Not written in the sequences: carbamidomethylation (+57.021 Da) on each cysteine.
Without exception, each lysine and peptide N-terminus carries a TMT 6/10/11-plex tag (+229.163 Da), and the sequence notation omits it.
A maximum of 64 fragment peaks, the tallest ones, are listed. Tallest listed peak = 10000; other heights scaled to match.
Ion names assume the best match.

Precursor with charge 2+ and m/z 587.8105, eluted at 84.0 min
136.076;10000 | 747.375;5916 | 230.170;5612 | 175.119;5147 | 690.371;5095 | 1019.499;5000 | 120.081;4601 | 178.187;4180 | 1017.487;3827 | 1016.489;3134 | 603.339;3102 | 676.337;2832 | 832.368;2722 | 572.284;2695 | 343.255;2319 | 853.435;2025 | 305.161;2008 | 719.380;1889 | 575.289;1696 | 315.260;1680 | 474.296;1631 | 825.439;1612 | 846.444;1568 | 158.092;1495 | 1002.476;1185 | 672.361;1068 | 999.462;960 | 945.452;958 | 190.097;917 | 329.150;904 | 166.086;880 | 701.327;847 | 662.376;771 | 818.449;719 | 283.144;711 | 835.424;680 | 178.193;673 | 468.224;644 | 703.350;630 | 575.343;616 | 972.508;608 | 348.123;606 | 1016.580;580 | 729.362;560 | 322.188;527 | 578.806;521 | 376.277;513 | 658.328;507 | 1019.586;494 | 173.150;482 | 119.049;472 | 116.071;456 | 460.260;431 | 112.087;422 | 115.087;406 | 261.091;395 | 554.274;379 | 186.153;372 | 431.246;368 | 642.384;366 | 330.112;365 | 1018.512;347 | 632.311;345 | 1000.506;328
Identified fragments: 175.119 y1+ +R, 322.188 y2+ +F, 572.284 y4+ +SY, 701.327 y5+ +E, 832.368 y6+ +M, 343.255 b1+ +I, 474.296 b2+ +M, 603.339 b3+ +E, 690.371 b4+ +S, 853.435 b5+ +Y, 1000.506 b6+ +F, 158.092 y1-NH3+, 305.161 y2-NH3+, 468.224 y3-NH3+, 554.274 y4-H2O+, 672.361 b4-H2O+, 835.424 b5-H2O+, 315.260 a1+, 575.343 a3+, 662.376 a4+, 825.439 a5+, 972.508 a6+, 578.806 p-H2O++, 261.091 internal ME, 330.112 internal MES-H2O, 348.123 internal MES, 112.087 imm(R-NH3), 120.081 imm(F), 136.076 imm(Y), 230.170 cleaved tag
Top hit: IMESYFR
Reliability: 0.99
Modified residues: only the fixed ones
Theoretical neutral mass: 1173.6055 Da
Precursor mass error: +0.8 ppm
Share of listed intensity explained: 57%
Cleavages seen: 6 of 6
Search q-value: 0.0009
Protein match: Prolyl 3-hydroxylase 1 (P3H1, Q32P28)
Organism: Homo sapiens
Neutral mass: 1173.606 Da
Stretches of unproven order: none

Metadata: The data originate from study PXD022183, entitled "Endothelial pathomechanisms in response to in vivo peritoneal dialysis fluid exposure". The sample originates from Homo sapiens. Proteins were digested with trypsin. Recorded with HCD fragmentation (instrument: Q Exactive).